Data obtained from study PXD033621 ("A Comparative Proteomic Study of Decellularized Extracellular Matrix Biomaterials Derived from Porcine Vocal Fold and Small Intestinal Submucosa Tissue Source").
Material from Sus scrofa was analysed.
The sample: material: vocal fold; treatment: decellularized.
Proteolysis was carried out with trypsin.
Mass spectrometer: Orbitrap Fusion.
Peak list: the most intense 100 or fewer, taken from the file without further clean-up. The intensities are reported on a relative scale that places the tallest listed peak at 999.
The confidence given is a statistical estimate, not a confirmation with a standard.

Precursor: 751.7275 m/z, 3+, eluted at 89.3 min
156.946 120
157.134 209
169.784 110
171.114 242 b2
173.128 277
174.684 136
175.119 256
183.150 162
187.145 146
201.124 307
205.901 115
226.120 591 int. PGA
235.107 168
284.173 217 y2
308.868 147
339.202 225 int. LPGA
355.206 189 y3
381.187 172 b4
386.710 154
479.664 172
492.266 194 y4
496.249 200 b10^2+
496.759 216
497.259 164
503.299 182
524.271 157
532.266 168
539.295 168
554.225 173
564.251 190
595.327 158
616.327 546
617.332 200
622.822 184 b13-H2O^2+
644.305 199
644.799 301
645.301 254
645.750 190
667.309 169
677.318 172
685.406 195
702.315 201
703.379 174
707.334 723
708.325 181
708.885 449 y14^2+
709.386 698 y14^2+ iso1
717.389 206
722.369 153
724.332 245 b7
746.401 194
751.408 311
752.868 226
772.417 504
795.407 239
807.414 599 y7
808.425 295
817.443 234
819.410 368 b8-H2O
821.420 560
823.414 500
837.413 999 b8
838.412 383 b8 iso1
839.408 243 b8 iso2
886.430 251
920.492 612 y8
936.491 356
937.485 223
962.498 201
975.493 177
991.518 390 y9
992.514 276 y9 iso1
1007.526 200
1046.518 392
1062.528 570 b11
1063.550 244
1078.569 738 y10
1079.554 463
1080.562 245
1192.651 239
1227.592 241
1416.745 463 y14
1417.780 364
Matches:
- AVGH[Oxidation]LDDLPGALSALSDLHAHK	70%
Precursor neutral mass: 2252.161 Da